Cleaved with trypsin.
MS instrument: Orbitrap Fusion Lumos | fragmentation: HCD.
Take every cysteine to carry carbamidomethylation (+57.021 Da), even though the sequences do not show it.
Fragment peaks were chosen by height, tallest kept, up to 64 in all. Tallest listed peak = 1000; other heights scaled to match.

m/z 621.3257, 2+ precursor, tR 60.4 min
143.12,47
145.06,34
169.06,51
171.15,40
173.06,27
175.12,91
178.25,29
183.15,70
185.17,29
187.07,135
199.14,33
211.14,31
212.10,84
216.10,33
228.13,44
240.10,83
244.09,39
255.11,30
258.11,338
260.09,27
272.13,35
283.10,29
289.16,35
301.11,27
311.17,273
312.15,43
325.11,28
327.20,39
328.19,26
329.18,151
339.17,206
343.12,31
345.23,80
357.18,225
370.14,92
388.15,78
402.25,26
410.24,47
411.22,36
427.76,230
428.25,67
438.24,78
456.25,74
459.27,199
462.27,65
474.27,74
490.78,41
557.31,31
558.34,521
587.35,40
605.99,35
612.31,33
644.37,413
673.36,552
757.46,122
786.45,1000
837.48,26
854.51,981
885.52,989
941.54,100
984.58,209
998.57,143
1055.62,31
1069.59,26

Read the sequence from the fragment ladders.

The neutral mass of the precursor (m/z 621.3257, 2+) is 1240.637 Da.

y ladder, starting at 19.018 for water plus a proton, read from the C-terminus:
y1 175.12: +156.10 = R
y3 345.23: +170.11 = possibly A + V, or G + L/I
y4 474.27: +129.04 = E
y5 587.35: +113.08 = L/I
y6 644.37: +57.02 = G
y7 757.46: +113.09 = L/I
y8 854.51: +97.05 = P
y9 941.54: +87.03 = S
y10 998.57: +57.03 = G
y11 1069.59: +71.02 = A
From the last y ion to the whole peptide (MH+): 172.05 = possibly D + G

From a start of one proton (1.007), the b ions read from the N-terminal end:
b2 173.06: +172.05 = possibly D + G
b3 244.09: +71.03 = A
b4 301.11: +57.02 = G
b5 388.15: +87.04 = S

So far the sequence reads <172.05>AGSPLGLE<170.11>R, with masses in place of the unread parts. L stands for leucine or isoleucine, which have the same mass.

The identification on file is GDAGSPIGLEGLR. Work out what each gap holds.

GD accounts for the 172.05 gap (calc. 172.048).
GL accounts for the 170.11 gap (calc. 170.106).
Total: 1240.641 Da calculated, 1240.637 Da from the precursor.

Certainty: firm, 99%
Fragment ions: a2 = 145.06 | b2 = 173.06 | y1 = 175.12 | a3 = 216.10 | b3 = 244.09 | b4-H2O = 283.10 | b4 = 301.11 | y3 = 345.23 | internal GLEG = 357.18 | b5-H2O = 370.14 | b5 = 388.15 | y8^2 = 427.76 | y9-H2O^2 = 462.27 | y4 = 474.27 | y10-H2O^2 = 490.78 | y5 = 587.35 | y6 = 644.37 | y7 = 757.46 | y8-NH3 = 837.48 | y8 = 854.51 | y9 = 941.54 | y10 = 998.57 | y11 = 1069.59